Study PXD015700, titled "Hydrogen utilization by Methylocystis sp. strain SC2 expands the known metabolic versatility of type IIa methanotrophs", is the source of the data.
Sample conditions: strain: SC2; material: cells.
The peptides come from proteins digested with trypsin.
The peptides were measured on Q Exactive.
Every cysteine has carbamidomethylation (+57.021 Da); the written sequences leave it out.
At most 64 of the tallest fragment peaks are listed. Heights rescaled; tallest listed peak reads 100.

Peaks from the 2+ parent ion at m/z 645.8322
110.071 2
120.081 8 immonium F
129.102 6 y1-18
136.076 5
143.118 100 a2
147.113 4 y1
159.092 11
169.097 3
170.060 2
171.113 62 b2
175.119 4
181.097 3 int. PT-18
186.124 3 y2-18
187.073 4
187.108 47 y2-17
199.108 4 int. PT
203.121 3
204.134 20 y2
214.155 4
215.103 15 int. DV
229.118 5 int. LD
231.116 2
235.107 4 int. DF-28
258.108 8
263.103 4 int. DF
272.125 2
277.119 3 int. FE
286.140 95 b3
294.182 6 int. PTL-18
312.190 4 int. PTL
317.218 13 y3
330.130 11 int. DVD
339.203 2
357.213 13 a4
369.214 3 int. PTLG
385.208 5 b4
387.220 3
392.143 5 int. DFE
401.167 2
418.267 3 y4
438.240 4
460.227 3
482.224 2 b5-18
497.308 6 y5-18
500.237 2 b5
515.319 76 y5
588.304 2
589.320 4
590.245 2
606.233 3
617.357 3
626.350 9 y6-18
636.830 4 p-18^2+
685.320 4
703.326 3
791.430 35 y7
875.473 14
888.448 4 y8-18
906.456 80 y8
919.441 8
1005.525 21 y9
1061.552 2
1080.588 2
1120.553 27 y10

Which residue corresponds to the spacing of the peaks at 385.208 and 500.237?
A residue mass of 115.027, that of aspartate (D), matches the observed gap of 115.029.

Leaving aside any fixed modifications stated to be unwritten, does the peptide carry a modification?
The answer is no.

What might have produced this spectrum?
GLDVDFEPTLGK
Posterior probability: 0.99